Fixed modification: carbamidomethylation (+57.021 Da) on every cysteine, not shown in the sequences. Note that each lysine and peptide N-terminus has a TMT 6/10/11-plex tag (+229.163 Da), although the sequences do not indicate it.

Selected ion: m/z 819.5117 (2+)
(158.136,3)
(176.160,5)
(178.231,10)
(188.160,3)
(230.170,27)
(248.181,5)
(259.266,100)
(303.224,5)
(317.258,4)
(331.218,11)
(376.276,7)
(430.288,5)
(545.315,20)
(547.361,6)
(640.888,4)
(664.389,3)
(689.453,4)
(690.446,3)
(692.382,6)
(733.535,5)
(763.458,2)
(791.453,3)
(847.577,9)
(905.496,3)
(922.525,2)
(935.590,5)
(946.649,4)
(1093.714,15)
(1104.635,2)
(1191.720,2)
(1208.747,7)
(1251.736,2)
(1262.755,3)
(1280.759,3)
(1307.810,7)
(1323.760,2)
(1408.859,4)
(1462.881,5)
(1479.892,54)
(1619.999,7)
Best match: TVDFVNKK (secure, 99%)
Mods: only the fixed ones; Theoretical neutral mass: 1637.0121 Da; Error: -2.0 ppm; Intensity explained: 40%; Backbone bonds with an ion: 7 of 7; Protein match: Glucose-6-phosphate isomerase (pgi, P80860); Location: 357-364; Organism: Bacillus subtilis; Precursor neutral mass: 1637.009 Da
Peak annotations: 376.276 (y1); 733.535 (y2); 847.577 (y3); 946.649 (y4); 1093.714 (y5); 547.361 (y5++); 1208.747 (y6); 1307.810 (y7); 331.218 (b1); 430.288 (b2); 545.315 (b3); 692.382 (b4); 791.453 (b5); 905.496 (b6); 1262.755 (b7); 1191.720 (y6-NH3); 303.224 (a1); 664.389 (a4); 763.458 (a5); 230.170 (intact tag)

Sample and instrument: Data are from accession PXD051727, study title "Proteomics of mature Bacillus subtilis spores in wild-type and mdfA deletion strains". Taxon: Bacillus subtilis PY79. The sample: strain: PY79; material: mature spores; extract: high pH reversed-phase peptide fraction; fraction: 7. Proteins were digested with trypsin. The experiment used Orbitrap Fusion as its mass spectrometer.